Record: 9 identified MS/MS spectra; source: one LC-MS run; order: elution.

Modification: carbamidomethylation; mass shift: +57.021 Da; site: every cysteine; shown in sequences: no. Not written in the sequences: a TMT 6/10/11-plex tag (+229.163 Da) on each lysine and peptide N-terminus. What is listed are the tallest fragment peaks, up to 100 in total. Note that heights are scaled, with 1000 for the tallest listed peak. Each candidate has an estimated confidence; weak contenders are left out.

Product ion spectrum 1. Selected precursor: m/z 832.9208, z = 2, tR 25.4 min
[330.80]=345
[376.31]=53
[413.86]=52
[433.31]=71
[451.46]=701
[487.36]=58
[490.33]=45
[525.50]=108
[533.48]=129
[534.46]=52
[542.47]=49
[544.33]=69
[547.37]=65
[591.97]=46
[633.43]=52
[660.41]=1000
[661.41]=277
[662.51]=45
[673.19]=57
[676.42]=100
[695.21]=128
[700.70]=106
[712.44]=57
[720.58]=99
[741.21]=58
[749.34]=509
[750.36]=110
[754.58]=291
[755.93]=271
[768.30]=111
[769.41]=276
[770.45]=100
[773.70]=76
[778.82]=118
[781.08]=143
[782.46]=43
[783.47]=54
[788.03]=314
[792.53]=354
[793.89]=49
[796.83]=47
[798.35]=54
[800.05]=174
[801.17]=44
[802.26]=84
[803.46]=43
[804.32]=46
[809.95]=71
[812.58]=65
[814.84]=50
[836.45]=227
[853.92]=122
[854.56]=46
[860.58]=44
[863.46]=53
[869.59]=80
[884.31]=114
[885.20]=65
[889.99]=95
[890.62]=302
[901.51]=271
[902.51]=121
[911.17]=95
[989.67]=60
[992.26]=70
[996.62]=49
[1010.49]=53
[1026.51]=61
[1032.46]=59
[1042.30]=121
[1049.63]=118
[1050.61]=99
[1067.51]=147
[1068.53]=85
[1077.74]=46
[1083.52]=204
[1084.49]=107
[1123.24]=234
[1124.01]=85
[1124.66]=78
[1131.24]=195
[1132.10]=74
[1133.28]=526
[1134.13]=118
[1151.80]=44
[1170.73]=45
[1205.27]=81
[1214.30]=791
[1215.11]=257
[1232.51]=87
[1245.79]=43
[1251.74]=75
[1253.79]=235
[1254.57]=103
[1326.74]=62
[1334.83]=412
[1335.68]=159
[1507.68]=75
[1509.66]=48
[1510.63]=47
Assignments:
  376.31 y1 +K
  433.31 y2 +G
  633.43 y4 +AE
  863.46 y6 +TE
  1049.63 y8 +GE
  525.50 y8++
  487.36 b2 +EQ
  673.19 b4 +EG
  802.26 b5 +E
  1232.51 b9
  544.33 y3-H2O
  1050.61 y8 isotope
Hits: {"EQEGETEAEGK": 0.90}

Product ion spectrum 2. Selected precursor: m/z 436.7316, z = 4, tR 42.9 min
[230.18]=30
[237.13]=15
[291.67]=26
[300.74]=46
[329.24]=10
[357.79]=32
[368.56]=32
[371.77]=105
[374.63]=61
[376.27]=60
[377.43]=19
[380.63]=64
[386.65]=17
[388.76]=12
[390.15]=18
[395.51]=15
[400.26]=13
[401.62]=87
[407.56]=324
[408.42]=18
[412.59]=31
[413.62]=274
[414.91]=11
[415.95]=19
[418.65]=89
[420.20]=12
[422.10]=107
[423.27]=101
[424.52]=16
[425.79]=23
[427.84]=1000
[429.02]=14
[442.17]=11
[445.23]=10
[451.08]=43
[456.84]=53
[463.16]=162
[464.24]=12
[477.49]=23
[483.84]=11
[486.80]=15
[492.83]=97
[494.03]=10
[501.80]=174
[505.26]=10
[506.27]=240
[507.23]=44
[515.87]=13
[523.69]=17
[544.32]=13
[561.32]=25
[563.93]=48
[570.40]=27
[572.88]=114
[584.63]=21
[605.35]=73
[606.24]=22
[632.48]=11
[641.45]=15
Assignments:
  376.27 y1 +K
  463.16 y2 +S
  501.80 y7++
  570.40 y8++ +H
  506.27 b2 +FE
  605.35 b3 +V
  371.77 b4++ +H
  572.88 b8++
  427.84 b9+++ +H
  492.83 y7-H2O++
  422.10 b5++ or b9-H2O+++
  377.43 y1 isotope
  464.24 y2 isotope
  507.23 b2 isotope
  606.24 b3 isotope
Hits: {"FEVHTEGDHSK": 0.99}

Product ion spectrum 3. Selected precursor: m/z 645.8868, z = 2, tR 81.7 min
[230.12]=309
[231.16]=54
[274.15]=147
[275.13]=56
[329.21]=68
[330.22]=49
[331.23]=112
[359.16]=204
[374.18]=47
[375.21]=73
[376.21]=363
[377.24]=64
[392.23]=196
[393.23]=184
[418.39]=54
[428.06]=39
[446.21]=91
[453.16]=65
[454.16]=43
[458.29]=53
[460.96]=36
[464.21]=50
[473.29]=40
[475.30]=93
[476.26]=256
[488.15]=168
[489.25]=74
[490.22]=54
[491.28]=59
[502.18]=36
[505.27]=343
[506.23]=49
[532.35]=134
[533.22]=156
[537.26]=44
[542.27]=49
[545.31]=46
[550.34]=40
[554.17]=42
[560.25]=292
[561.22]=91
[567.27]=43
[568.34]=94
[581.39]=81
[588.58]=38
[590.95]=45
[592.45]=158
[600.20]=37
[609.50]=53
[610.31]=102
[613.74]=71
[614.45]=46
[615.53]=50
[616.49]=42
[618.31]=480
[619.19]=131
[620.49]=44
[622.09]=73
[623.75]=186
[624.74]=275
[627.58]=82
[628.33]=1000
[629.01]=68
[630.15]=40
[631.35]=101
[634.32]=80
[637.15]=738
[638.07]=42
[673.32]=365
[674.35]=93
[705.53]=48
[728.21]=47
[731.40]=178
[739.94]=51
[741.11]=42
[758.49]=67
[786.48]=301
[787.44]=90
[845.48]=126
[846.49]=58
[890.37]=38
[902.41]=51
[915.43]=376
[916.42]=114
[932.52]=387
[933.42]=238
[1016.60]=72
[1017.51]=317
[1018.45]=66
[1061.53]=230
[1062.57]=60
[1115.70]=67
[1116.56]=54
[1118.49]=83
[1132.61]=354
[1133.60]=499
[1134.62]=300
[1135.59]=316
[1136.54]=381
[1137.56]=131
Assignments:
  376.21 y1 +K
  505.27 y2 +E
  618.31 y3 +I
  731.40 y4 +L
  845.48 y5 +N
  932.52 y6 +S
  359.16 b1 +E
  446.21 b2 +S
  560.25 b3 +N
  673.32 b4 +L
  786.48 b5 +I
  915.43 b6 +E
  488.15 y2-NH3
  542.27 b3-H2O
  331.23 a1
  532.35 a3
  637.15 precursor-H2O++
  377.24 y1 isotope
  489.25 y2-NH3 isotope
  506.23 y2 isotope
  561.22 b3 isotope
  619.19 y3 isotope
  674.35 b4 isotope
  787.44 b5 isotope
  846.49 y5 isotope
  916.42 b6 isotope
  933.42 y6 isotope
Hits: {"ESNLIEK": 0.99}

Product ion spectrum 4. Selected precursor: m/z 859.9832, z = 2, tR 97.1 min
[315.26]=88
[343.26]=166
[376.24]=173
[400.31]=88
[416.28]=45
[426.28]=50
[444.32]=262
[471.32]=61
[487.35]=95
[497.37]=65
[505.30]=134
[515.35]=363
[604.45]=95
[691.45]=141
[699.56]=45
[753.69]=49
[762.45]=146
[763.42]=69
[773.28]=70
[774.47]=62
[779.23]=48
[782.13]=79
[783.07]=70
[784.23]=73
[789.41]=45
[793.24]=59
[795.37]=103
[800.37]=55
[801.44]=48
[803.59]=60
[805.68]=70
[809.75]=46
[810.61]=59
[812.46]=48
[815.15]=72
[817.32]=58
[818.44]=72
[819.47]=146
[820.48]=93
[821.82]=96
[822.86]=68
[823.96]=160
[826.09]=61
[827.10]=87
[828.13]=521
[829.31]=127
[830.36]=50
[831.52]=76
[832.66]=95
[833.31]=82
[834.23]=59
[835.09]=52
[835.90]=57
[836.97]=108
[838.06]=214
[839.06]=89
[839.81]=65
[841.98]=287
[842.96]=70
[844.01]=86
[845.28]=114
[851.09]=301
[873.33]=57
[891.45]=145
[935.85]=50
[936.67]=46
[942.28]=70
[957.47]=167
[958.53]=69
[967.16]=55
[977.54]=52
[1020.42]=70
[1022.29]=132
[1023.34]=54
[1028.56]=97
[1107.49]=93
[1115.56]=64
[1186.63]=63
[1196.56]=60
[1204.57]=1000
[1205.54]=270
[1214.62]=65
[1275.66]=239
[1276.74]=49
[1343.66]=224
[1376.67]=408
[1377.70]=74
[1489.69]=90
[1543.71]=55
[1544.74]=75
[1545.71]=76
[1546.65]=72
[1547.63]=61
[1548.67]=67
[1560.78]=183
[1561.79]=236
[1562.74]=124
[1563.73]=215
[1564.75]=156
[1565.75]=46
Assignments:
  376.24 y1 +K
  505.30 y2 +E
  604.45 y3 +V
  691.45 y4 +S
  762.45 y5 +A
  891.45 y6 +E
  1020.42 y7 +E
  1107.49 y8 +S
  1204.57 y9 +P
  1275.66 y10 +A
  1376.67 y11 +T
  343.26 b1 +L
  444.32 b2 +T
  515.35 b3 +A
  957.47 b7
  1028.56 b8 +A
  1115.56 b9 +S
  1214.62 b10 +V
  1343.66 b11 +E
  426.28 b2-H2O
  497.37 b3-H2O
  1196.56 b10-H2O
  315.26 a1
  416.28 a2
  487.35 a3
  851.09 precursor-H2O++
  763.42 y5 isotope
  958.53 b7 isotope
  1205.54 y9 isotope
  1276.74 y10 isotope
  1377.70 y11 isotope
Hits: {"LTAPSEEASVEK": 0.99}

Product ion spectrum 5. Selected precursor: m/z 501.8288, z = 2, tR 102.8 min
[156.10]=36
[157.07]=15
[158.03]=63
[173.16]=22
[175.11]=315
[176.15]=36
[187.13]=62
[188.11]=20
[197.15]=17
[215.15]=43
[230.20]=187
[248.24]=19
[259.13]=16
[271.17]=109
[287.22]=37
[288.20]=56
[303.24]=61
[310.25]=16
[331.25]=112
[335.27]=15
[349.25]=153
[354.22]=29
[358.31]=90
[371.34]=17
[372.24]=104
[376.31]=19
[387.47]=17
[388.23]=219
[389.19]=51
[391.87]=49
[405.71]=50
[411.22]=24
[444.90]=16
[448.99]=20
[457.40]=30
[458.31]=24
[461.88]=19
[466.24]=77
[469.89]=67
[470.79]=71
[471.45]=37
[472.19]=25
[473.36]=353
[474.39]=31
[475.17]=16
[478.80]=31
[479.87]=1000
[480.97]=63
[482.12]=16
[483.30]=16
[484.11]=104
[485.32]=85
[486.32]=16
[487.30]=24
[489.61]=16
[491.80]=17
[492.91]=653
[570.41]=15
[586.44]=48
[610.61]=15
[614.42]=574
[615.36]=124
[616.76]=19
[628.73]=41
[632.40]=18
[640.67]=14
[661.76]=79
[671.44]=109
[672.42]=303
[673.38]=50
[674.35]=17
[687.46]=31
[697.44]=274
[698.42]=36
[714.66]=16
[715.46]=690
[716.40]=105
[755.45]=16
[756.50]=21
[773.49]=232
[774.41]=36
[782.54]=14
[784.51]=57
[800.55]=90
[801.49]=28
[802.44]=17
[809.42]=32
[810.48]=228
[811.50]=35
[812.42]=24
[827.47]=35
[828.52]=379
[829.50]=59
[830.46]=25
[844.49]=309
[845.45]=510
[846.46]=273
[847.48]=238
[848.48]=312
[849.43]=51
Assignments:
  175.11 y1 +R
  288.20 y2 +L
  672.42 y6
  331.25 b1 +T
  388.23 b2 +G
  614.42 b4 +II
  715.46 b5 +T
  828.52 b6 +L
  271.17 y2-NH3
  372.24 y3-NH3
  697.44 b5-H2O
  810.48 b6-H2O
  303.24 a1
  473.36 a3
  586.44 a4
  687.46 a5
  800.55 a6
  492.91 precursor-H2O++
  673.38 y6 isotope
  698.42 b5-H2O isotope
  716.40 b5 isotope
  811.50 b6-H2O isotope
  829.50 b6 isotope
Hits: {"TGIITLR": 0.85, "TGLLTLR": 0.05}
The sequence fits with Ile and with Leu.

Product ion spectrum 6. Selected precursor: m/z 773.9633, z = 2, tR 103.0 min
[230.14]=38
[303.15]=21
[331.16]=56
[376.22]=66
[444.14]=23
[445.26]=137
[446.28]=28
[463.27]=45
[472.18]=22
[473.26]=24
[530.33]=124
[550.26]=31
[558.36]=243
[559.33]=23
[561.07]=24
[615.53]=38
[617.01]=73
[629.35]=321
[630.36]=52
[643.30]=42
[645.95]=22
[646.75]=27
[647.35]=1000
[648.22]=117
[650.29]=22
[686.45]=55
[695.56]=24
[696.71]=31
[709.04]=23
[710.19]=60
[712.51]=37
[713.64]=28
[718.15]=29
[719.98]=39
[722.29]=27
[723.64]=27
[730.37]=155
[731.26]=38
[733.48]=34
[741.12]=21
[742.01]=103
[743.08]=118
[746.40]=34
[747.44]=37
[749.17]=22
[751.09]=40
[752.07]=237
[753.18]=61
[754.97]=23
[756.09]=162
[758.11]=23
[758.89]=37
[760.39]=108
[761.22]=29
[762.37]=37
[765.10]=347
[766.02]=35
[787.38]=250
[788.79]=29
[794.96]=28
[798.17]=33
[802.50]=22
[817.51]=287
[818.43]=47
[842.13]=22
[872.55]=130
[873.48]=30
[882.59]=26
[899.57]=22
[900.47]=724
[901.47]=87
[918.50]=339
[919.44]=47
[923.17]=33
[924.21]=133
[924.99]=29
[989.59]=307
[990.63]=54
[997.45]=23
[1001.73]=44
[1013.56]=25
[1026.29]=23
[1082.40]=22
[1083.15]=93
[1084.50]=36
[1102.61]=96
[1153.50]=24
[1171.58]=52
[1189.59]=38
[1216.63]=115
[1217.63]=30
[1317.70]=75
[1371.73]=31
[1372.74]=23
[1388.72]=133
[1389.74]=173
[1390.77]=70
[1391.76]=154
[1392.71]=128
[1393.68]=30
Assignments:
  376.22 y1 +K
  463.27 y2 +S
  550.26 y3 +S
  647.35 y4 +P
  760.39 y5 +L
  817.51 y6 +G
  918.50 y7 +T
  989.59 y8 +A
  1102.61 y9 +L
  1216.63 y10 +N
  331.16 b1 +T
  445.26 b2 +N
  558.36 b3 +L
  629.35 b4 +A
  730.37 b5 +T
  787.38 b6 +G
  900.47 b7 +L
  997.45 b8 +P
  1084.50 b9 +S
  1171.58 b10 +S
  303.15 a1
  530.33 a3
  765.10 precursor-H2O++
  559.33 b3 isotope
  648.22 y4 isotope
  731.26 b5 isotope
  761.22 y5 isotope
  818.43 y6 isotope
  919.44 y7 isotope
  990.63 y8 isotope
  1217.63 y10 isotope
Hits: {"TNLATGLPSSK": 0.99}

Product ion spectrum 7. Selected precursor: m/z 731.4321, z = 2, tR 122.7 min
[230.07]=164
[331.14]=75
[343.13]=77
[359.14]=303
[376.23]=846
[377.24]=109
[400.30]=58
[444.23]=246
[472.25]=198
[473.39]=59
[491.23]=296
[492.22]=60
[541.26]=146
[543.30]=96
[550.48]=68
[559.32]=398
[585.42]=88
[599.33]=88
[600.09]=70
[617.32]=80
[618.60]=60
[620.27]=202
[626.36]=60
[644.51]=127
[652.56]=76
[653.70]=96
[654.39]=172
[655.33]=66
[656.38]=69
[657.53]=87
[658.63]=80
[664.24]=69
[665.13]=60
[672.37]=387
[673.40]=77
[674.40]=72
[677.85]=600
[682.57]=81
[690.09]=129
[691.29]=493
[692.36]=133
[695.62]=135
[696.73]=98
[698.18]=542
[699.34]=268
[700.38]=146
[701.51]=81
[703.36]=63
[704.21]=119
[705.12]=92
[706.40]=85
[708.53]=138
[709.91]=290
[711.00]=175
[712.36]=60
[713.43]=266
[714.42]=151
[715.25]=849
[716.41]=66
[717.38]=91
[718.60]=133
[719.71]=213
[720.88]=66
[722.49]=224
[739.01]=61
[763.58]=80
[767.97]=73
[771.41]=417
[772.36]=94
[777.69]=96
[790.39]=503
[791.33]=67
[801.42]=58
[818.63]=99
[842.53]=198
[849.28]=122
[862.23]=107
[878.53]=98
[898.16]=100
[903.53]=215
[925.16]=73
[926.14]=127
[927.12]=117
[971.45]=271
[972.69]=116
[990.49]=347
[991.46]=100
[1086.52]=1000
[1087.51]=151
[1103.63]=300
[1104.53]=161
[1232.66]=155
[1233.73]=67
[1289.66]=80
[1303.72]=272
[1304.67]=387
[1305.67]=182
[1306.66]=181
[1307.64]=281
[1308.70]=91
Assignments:
  376.23 y1 +K
  491.23 y2 +D
  620.27 y3 +E
  691.29 y4 +A
  790.39 y5 +V
  903.53 y6 +I
  990.49 y7 +S
  1103.63 y8 +L
  359.14 b1 +E
  472.25 b2 +L
  559.32 b3 +S
  672.37 b4 +I
  771.41 b5 +V
  842.53 b6 +A
  971.45 b7 +E
  1086.52 b8 +D
  541.26 b3-H2O
  654.39 b4-H2O
  331.14 a1
  444.23 a2
  722.49 precursor-H2O++
  377.24 y1 isotope
  473.39 b2 isotope
  492.22 y2 isotope
  692.36 y4 isotope
  791.33 y5 isotope
  991.46 y7 isotope
  1087.51 b8 isotope
  1104.53 y8 isotope
Hits: {"ELSIVAEDK": 0.99}

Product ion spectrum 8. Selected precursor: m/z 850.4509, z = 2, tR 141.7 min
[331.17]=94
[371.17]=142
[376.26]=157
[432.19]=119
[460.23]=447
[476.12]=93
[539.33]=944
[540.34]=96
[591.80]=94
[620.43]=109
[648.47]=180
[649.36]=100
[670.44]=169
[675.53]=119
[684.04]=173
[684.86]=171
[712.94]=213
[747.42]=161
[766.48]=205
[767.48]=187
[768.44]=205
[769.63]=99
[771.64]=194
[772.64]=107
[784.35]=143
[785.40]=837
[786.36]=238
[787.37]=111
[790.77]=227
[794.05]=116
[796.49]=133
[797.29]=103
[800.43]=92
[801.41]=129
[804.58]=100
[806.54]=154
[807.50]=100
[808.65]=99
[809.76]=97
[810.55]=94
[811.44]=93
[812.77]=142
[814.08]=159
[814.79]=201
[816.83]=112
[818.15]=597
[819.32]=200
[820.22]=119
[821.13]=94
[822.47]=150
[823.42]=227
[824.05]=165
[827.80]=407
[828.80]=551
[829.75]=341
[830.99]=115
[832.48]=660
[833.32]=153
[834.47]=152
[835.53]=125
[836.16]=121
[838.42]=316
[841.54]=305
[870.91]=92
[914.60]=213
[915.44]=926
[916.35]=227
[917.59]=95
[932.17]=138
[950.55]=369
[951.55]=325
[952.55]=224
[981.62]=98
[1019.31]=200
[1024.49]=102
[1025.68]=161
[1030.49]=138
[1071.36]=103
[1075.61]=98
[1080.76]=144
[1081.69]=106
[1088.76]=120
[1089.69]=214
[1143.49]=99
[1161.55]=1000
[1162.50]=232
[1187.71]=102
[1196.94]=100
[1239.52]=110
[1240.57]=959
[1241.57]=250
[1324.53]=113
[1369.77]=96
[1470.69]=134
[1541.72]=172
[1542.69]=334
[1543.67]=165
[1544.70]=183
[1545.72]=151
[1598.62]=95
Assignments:
  376.26 y1 +K
  539.33 y2 +Y
  768.44 y4 +ND
  915.44 y5 +F
  1030.49 y6 +D
  1240.57 y8 +PL
  1369.77 y9 +E
  331.17 b1 +T
  460.23 b2 +E
  670.44 b4 +PL
  785.40 b5 +D
  1161.55 b8 +FND
  1324.53 b9 +Y
  432.19 a2
  1143.49 y7 or b8-H2O
  841.54 precursor-H2O++
  540.34 y2 isotope
  769.63 y4 isotope
  786.36 b5 isotope
  916.35 y5 isotope
  1162.50 b8 isotope
  1241.57 y8 isotope
Hits: {"TEPLDFNDYK": 0.99}

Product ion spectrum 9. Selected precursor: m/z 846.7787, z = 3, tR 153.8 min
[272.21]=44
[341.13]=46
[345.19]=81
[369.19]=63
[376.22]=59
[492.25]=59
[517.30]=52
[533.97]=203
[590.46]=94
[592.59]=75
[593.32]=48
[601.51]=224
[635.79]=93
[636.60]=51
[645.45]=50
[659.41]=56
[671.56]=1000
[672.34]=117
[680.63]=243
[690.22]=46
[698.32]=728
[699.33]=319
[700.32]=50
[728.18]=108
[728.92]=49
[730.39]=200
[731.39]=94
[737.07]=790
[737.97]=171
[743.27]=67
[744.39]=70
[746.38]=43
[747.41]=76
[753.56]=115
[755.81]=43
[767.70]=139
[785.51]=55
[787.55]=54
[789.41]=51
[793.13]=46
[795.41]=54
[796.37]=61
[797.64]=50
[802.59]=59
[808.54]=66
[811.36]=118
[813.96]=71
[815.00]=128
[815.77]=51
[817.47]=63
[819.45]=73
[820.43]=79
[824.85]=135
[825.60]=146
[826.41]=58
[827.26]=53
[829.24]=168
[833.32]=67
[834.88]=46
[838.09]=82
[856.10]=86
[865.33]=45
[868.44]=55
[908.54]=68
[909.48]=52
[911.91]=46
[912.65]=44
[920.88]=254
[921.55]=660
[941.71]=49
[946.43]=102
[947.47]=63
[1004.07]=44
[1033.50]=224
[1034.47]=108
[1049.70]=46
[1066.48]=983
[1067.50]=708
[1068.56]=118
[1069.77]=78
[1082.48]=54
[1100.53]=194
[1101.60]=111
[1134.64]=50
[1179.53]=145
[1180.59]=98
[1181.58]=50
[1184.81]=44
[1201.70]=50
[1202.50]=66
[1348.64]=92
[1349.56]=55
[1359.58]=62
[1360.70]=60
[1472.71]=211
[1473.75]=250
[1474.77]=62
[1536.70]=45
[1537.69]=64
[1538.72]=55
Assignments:
  272.21 y2 +PR
  698.32 y6
  811.36 y7 +I
  868.44 y8 +G
  1066.48 y10 +PT
  533.97 y10++
  1179.53 y11 +L
  590.46 y11++
  753.56 y15++
  659.41 b5
  730.39 b6 +A
  817.47 b7 +S
  946.43 b8 +E
  1033.50 b9 +S
  1201.70 b11 +PA
  601.51 b11++
  1359.58 b13 +SA
  680.63 b13++
  1472.71 b14 +L
  737.07 b14++
  785.51 b15++ +P
  920.88 b18++ +TGI
  635.79 b12-H2O++
  671.56 b13-H2O++
  789.41 a7
  699.33 y6 isotope
  731.39 b6 isotope
  947.47 b8 isotope
  1034.47 b9 isotope
  1067.50 y10 isotope
  1180.59 y11 isotope
  1360.70 b13 isotope
Hits: {"ASSLAASESPASALPTGIPEAEPR": 0.99}

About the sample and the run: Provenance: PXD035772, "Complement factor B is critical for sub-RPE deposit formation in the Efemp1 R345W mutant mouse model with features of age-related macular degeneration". The sample was sourced from Mus musculus. Proteins were cut into peptides with trypsin. For these measurements the instrument was Orbitrap Fusion Lumos and fragmentation was done by CID. MS2 resolution: low (0.5 m/z tolerance).